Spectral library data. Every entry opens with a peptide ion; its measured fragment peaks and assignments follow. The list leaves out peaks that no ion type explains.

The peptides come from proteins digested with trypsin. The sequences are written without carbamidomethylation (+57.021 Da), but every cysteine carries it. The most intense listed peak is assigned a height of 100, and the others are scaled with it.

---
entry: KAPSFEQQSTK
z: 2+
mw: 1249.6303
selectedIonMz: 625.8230
moz: [1122.548, 1051.506, 1034.482, 1033.494, 954.453, 937.434, 936.443, 867.422, 720.351, 717.319, 702.337, 617.311, 589.259, 574.282, 573.301, 561.775, 526.256, 517.745, 517.252, 463.250, 461.202, 248.160, 200.140, 185.092, 183.113, 182.129, 169.097, 167.082, 157.097, 147.113, 141.102, 130.086, 129.102, 120.081, 101.107]
int: [15, 57, 1, 3, 22, 1, 1, 16, 11, 2, 1, 5, 2, 3, 1, 5, 75, 2, 2, 4, 5, 4, 14, 9, 7, 7, 1, 2, 8, 14, 1, 5, 100, 3, 6]
annotation: ["y10+", "y9+", "y9-NH3+", "y9-H2O+", "y8+", "y8-NH3+", "y8-H2O+", "y7+", "y6+", "int. PSFEQQ", "y6-H2O+", "precursor-NH3++", "int. PSFEQ", "y5-NH3+", "y5-H2O+", "y10++", "y9++", "y9-NH3++", "y9-H2O++", "y4+", "int. PSFE", "y2+", "b2+", "int. PS", "b2-NH3+", "b2-H2O+", "int. AP", "int. PS-H2O", "int. PS-CO", "y1+", "int. AP-CO", "y1-NH3+", "y1-H2O+", "immonium F", "a1+"]
Match confidence: 99%

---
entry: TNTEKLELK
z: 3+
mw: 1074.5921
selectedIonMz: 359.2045
moz: [630.417, 502.326, 479.267, 430.758, 389.239, 371.229, 260.197, 243.134, 231.097, 216.098, 215.139, 203.103, 199.071, 188.103, 147.113, 130.086, 129.102, 102.055, 101.107, 87.055, 86.096, 84.081, 84.044]
int: [5, 7, 7, 4, 3, 11, 17, 3, 2, 6, 3, 5, 3, 2, 28, 16, 41, 7, 2, 4, 100, 32, 16]
annotation: ["y5+", "y4+", "y8-NH3++", "y7++", "y3+", "y3-H2O+", "y2+", "int. LE", "int. TE", "b2+", "int. LE-CO", "int. TE-CO", "b2-NH3+", "a2+", "y1+", "y1-NH3+", "y1-H2O+", "immonium E", "immonium K", "immonium N", "immonium L/I", "immonium K-NH3", "immonium E-H2O"]
Match confidence: 99%